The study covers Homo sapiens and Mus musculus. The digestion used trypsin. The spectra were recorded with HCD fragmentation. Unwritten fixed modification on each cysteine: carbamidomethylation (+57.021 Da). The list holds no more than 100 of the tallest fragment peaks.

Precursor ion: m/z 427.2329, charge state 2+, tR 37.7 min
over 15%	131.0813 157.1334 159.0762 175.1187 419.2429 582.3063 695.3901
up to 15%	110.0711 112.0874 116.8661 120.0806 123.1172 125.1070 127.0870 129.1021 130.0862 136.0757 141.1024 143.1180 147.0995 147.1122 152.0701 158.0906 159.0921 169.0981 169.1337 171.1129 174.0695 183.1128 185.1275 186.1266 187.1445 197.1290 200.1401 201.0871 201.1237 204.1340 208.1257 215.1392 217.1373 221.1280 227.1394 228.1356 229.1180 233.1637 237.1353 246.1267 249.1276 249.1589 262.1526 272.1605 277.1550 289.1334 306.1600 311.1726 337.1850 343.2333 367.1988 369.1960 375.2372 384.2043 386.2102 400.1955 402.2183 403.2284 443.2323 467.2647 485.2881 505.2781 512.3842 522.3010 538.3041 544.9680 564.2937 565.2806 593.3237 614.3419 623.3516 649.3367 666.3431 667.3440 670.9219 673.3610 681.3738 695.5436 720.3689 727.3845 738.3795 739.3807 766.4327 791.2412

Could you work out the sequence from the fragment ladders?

In neutral form, the 2+ precursor at m/z 427.2329 has a mass of 852.451 Da.

y ions: C-terminus first, starting mass water plus a proton (19.018):
y1 175.1187: +156.1009 = R
y2 306.1600: +131.0413 = M
y3 419.2429: +113.0829 = L/I
y4 582.3063: +163.0634 = Y
y5 695.3901: +113.0838 = L/I
y6 766.4327: +71.0426 = A
Step from the final y ion to the whole peptide (MH+): 87.03 = S

The b ions, taken from the N-terminus, build up from a proton (1.007):
b2 159.0762: +158.0689 = maybe A + S, or G + T; order not shown
b3 272.1605: +113.0843 = L/I

With a calculated mass of 852.453 Da, SAIYLMR is the matched peptide. Telling L from I takes more than these masses.

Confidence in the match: 0.99
What each peak is: immonium R-NH3 = 112.09, a2 = 131.08, immonium Y = 136.08, internal AI-CO = 157.13, y1-NH3 = 158.09, b2 = 159.08, y1 = 175.12, internal AI = 185.13, internal IY-CO = 249.16, b3 = 272.16, internal IY = 277.16, y2-NH3 = 289.13, y2 = 306.16, y3-NH3 = 402.22, y3 = 419.24, y4-H2O = 564.29, y4-NH3 = 565.28, y4 = 582.31, y5 = 695.39, y6 = 766.43